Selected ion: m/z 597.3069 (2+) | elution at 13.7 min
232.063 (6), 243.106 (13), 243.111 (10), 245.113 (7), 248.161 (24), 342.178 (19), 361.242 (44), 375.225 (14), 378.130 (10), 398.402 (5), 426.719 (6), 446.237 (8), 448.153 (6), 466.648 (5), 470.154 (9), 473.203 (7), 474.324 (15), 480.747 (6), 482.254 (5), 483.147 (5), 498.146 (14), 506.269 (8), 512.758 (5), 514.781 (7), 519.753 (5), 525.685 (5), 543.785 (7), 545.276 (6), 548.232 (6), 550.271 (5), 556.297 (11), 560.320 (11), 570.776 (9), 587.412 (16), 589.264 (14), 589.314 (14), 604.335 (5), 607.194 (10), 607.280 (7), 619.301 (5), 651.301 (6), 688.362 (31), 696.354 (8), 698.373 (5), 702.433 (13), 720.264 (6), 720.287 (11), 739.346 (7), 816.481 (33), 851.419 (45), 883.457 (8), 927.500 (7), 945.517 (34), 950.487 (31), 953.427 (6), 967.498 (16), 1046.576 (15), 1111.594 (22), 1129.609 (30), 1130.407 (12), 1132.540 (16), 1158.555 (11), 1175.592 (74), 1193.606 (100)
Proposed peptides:
* M(ox)TENDLILTK - 0.99
Modified residues: oxidation on M1
Elemental formula: C50H88N12O19S
Calculated monoisotopic mass: 1192.6009 Da
Precursor mass error: -1.4 ppm
Share of listed intensity explained: 36%
Cleavages seen: 8 of 9
Protein: Inclusion body clearance protein IML2 (IML2, P47031)
Precursor neutral mass: 1192.599 Da
Peak labels: y2 (248.161), y3 (361.242), y4 (474.324), y5 (587.412), y6 (702.433), y7 (816.481), y8 (945.517), y9 (1046.576), b3 (378.130), b5 (607.194), b6 (720.287), y8-H2O (927.500), y9-H2O++ (514.781), precursor (1193.606)

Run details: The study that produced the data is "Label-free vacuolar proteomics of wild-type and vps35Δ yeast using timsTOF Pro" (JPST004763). Organism of origin: Saccharomyces cerevisiae. The sample: strain: BY4741; material: isolated vacuoles; genotype: vps35 deletion; time: stationary phase. The peptides come from proteins digested with trypsin. Instrument | timsTOF Pro.